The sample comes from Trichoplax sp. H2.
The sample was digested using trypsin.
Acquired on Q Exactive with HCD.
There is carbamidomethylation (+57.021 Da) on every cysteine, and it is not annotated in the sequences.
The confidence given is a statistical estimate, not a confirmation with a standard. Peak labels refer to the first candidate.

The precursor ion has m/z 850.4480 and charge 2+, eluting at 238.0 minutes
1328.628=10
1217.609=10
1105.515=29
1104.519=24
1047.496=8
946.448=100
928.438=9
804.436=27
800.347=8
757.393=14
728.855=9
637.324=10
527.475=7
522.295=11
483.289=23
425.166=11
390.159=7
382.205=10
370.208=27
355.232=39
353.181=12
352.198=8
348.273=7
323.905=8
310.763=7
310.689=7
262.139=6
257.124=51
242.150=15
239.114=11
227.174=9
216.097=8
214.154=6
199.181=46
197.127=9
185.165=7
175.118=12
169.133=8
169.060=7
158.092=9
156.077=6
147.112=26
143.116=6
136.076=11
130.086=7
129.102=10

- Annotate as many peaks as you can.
  147.11: y1 | 262.14: y2 | 522.30: y4 | 637.32: y5 | 946.45: y8 | 1047.50: y9 | 1104.52: y10 | 1217.61: y11 | 227.17: b2 | 355.23: b3 | 483.29: b4 | 129.10: y1-H2O | 130.09: y1-NH3 | 928.44: y8-H2O | 1328.63: y12-NH3 | 728.86: y13-NH3++ | 199.18: a2 | 214.15: int IQ-CO | 242.15: int IQ | 257.12: int QQ | 353.18: int GTPP | 370.21: int IQQ | 425.17: int PPDD | 1105.52: y10 M+1

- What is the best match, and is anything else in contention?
  IIQQLGTPPDDFLDK
Probability correct: 0.99
Also possible: n/a

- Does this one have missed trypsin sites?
  Missed sites: 0.

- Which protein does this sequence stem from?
  Stress-activated protein kinase JNK (TRIADDRAFT_30150, B3S6T0, Trichoplax adhaerens), residues 229 to 243.

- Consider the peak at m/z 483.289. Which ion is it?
  Ion b4 is the peak at m/z 483.289: the first 4 residues (IIQQ), charge 1+.

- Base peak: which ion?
  Ion: y8. m/z: 946.448. Corresponds to the last 8 residues (PPDDFLDK), charge 1+.